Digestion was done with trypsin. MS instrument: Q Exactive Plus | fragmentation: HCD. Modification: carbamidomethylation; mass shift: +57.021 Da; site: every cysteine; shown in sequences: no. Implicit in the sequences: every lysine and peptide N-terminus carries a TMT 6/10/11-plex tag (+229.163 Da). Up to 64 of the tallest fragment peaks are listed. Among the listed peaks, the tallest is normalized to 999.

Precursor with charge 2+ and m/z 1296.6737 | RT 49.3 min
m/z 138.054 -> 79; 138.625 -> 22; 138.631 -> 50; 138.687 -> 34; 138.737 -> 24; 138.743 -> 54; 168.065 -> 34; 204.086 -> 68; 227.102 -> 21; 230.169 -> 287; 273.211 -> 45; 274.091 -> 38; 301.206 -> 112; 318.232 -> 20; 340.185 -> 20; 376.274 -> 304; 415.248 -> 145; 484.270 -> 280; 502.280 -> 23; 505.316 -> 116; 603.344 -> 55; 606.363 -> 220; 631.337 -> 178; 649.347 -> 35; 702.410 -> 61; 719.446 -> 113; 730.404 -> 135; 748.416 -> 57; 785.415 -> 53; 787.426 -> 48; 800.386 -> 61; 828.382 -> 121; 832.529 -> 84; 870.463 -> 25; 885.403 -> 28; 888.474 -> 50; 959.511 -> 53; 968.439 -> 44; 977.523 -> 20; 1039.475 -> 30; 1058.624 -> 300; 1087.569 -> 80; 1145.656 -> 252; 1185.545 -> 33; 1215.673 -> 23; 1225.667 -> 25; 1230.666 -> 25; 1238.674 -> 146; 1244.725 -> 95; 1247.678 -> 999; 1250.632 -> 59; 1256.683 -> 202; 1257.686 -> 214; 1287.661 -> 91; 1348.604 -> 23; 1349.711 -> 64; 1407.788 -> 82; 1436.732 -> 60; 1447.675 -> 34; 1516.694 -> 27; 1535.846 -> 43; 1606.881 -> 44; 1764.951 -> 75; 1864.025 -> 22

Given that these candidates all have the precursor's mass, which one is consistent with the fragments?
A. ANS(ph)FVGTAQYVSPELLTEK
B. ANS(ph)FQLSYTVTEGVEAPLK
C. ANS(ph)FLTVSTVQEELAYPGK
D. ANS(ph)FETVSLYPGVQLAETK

Choose A, ANS(ph)FVGTAQYVSPELLTEK.

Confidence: 0.99
Peak labels: 227.102 internal PE, 230.169 tag ion, 273.211 a1+, 301.206 b1+, 340.185 internal PEL, 376.274 y1+, 415.248 b2+, 484.270 b3-H3PO4+, 505.316 y2+, 606.363 y3+, 631.337 b4-H3PO4+, 719.446 y4+, 730.404 b5-H3PO4+, 787.426 b6-H3PO4+, 800.386 a5+, 828.382 b5+, 832.529 y5+, 885.403 b6+, 888.474 b7-H3PO4+, 959.511 b8-H3PO4+, 968.439 b7-H2O+, 1039.475 b8-H2O+, 1058.624 y7+, 1087.569 b9-H3PO4+, 1145.656 y8+, 1185.545 b9+, 1244.725 y9+, 1247.678 precursor-H3PO4++, 1250.632 b10-H3PO4+, 1287.661 precursor-H2O++, 1348.604 b10+, 1407.788 y10+, 1436.732 b12-H3PO4+, 1447.675 b11+, 1516.694 b12-H2O+, 1535.846 y11+, 1606.881 y12+, 1764.951 y14+, 1864.025 y15+